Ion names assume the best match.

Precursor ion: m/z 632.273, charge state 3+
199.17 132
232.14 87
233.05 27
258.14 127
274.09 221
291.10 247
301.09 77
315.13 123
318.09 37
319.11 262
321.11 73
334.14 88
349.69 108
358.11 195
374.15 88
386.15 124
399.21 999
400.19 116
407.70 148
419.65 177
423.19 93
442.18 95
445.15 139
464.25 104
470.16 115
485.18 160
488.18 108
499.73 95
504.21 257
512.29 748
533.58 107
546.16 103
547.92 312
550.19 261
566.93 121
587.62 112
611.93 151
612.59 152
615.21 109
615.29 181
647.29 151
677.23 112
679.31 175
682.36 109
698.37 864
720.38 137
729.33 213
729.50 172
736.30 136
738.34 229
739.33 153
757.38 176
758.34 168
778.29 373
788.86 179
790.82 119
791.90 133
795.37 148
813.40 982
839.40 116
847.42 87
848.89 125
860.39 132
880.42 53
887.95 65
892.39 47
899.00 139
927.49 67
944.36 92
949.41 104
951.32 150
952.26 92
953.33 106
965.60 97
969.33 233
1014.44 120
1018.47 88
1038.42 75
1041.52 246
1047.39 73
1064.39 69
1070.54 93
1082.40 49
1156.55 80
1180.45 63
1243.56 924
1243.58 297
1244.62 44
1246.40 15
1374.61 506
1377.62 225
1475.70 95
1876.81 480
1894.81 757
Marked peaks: 399.21 y(3) +HSR | 512.29 y(4) +L | 698.37 y(5) +W | 349.69 y(5)++ | 813.40 y(6) +D | 1041.52 y(8) +DI | 1156.55 y(9) +D | 1243.56 y(10) +S | 1374.61 y(11) +M | 738.34 y(12)++ +T | 788.86 y(13)++ +T | 319.11 b(3) +C[Carbamidomethyl]GT | 969.33 b(9) | 1082.40 b(10) +I | 729.33 y(12)-H2O++ | 301.09 b(3)-H2O | 951.32 b(9)-H2O | 1064.39 b(10)-H2O | 1894.81 p | 334.14 int(TTM)
Plausible peptides:
#1 C[Carbamidomethyl]GTTTMSDDIDWLHSR: very strong
Modified residues: carbamidomethylation on C1
Molecular formula: C77H119N23O29S2
Bonds covered: 11 of 15
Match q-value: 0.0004
Protein: A-kinase anchor protein 4 (Akap4, Q60662)
Location: 5-20
Cleavage: one end was not made by the enzyme
Residues whose order the peaks leave open: C1-T3, H14-R16

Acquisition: The specimen is from Mus musculus. The sample: material: sperm from caudal epididymis; time: 8 weeks old; multiplexed genotypes: Tmem232 knockout and wild type. Digested with trypsin. MS instrument: timsTOF Pro. The software merged each recognised isotope cluster into one peak at charge 1.